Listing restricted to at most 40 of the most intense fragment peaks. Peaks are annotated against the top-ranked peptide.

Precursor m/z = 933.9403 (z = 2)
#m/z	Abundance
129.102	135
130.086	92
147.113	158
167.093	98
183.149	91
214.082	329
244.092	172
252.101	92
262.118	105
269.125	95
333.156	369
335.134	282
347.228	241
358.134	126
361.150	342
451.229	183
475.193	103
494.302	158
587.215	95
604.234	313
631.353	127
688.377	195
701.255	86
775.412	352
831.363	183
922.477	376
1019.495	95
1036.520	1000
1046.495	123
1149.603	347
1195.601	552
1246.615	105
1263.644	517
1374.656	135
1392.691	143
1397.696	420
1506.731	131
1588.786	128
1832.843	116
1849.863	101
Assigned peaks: y1 +K (147.11) | y3 +SL (347.23) | y4 +F (494.30) | y5 +H (631.35) | y6 +G (688.38) | y7 +S (775.41) | y8 +F (922.48) | y9 +N (1036.52) | y10 +I (1149.60) | y11 +N (1263.64) | y12 +E (1392.69) | y13 +N (1506.73) | b2 +(fo)-AN (214.08) | b3 +F (361.15) | b4 +N (475.19) | b5 +E (604.23) | b7 +NI (831.36) | y1-H2O (129.10) | y1-NH3 (130.09) | y9-NH3 (1019.50) | y11-NH3 (1246.62) | b5-NH3 (587.22) | b6-NH3 (701.26) | a3 (333.16) | internal NE (244.09) | internal NF (262.12) | internal NEN (358.13)
Sequence: (fo)-ANFNENINFSGHFSLK
Chance of being right: 70%
Could also be: something unlisted (confidence 30%)
Neutral mass: 1865.866 Da

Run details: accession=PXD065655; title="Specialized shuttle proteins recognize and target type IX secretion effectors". Derived from Flavobacterium johnsoniae. Recorded for this sample: strain: CJ1827 (streptomycin-resistant derivative of ATCC 17061); material: cell lysate; medium: Casitone Yeast Extract (CYE); extract: anti-GFP co-immunoprecipitation after DSSO cross-linking. Digestion was done with trypsin. Data were collected on Q Exactive Plus. Fragment peaks have been charge-reduced to 1+ wherever their charge could be determined.